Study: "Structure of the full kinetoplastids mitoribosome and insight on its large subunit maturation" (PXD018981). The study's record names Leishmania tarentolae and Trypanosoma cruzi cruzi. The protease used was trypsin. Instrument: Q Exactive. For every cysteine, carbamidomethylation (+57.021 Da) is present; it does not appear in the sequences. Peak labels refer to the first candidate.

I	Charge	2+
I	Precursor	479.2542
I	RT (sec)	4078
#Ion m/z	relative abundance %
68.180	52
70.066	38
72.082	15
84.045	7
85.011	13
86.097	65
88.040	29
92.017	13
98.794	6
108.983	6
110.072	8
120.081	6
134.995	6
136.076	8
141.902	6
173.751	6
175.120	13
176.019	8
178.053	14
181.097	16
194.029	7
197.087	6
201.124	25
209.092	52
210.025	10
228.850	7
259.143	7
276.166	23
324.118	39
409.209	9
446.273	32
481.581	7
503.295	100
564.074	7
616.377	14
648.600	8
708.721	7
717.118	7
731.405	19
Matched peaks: y1 (175.120) | y2 (276.166) | y4 (446.273) | y5 (503.295) | y6 (616.377) | y7 (731.405) | y2-NH3 (259.143) | b2-H2O (209.092) | b3-H2O (324.118) | P immonium (70.066) | E-H2O immonium (84.045) | L/I immonium (86.097) | D immonium (88.040)
Interpretation: EPDLGGITR
Probability: 99%
Runners-up: -
Formula: C40H68N12O15
Error: +1.2 ppm
Matched intensity: 61%
Cleavages seen: 6 of 8
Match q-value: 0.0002
Protein's organism: Leishmania tarentolae
Neutral mass: 956.494 Da